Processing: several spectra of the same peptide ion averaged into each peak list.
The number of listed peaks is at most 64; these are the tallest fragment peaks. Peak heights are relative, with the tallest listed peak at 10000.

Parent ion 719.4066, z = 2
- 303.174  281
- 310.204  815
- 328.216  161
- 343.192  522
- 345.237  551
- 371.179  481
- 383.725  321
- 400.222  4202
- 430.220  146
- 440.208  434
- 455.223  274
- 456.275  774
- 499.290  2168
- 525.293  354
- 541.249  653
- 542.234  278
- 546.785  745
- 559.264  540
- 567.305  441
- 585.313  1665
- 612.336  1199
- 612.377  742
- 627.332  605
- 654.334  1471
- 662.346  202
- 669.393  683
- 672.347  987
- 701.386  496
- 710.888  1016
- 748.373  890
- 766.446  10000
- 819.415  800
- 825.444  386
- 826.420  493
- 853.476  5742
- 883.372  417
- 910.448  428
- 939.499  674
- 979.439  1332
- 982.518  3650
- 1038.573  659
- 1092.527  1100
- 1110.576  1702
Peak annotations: 303.174 y3, 400.222 y4, 499.290 y5, 612.377 y6, 669.393 y7, 766.446 y8, 383.725 y8^2, 853.476 y9, 982.518 y10, 1110.576 y11, 612.336 y12^2, 328.216 b3, 456.275 b4, 585.313 b5, 672.347 b6, 826.420 b8, 939.499 b9, 1038.573 b10, 546.785 y11-H2O^2, 310.204 b3-H2O, 567.305 b5-H2O, 654.334 b6-H2O, 710.888 parent-NH3^2, 343.192 internal-TLQ
Top hit: LTLQESPGIVPAGR
P(correct): 0.99
Modified residues: none
Chemical formula: C63H108N18O20
Calculated mass: 1436.7987 Da
Matched intensity: 80%
Backbone bonds with an ion: 10 of 13

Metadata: Biological source: Zea mays. Method used for fragmentation: CID.